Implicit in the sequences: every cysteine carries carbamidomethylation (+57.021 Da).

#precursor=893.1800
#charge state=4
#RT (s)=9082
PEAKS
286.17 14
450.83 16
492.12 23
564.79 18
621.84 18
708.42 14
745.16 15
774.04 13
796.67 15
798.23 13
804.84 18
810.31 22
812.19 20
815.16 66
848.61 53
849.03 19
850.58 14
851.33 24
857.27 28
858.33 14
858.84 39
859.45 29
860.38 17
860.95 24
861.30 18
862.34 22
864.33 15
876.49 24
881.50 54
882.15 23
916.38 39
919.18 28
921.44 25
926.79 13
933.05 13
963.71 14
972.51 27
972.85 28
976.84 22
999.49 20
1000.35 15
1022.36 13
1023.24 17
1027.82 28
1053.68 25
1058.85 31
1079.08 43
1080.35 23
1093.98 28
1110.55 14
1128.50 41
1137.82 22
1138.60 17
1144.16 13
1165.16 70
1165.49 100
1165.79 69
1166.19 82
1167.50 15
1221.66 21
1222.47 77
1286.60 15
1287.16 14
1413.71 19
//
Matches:
#1 AGHLTYLGDAEIGDNVNIGAGTITCNYDGANKFK | high, 90%
PTMs: only the fixed ones
Elemental formula: C154H237N43O53S
Theoretical neutral mass: 3568.6893 Da
Matched intensity: 29%
Cleavages seen: 8 of 33
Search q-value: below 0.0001
From protein: Bifunctional protein GlmU (glmU, P0ACC8)
Peak annotations: 564.79 = b11++; 815.16 = y23+++; 858.84 = y16++; 881.50 = y25+++; 972.85 = y18++; 999.49 = b10+; 1000.35 = b10+ iso1; 1022.36 = y19++; 1079.08 = y20++; 1110.55 = b11-H2O+; 1128.50 = b11+; 1165.49 = y22++; 1221.66 = y23++; 1286.60 = y24++; 1413.71 = b14+

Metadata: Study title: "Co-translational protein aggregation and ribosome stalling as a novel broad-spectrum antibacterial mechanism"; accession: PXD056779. Species: Escherichia coli. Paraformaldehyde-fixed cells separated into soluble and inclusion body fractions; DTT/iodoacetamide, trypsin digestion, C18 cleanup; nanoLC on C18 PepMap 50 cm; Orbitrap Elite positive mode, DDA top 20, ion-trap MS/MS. Digestion of the proteins employed trypsin. Data acquired on LTQ Orbitrap Elite. Fragments were measured at unit resolution, so match them within 0.5 m/z.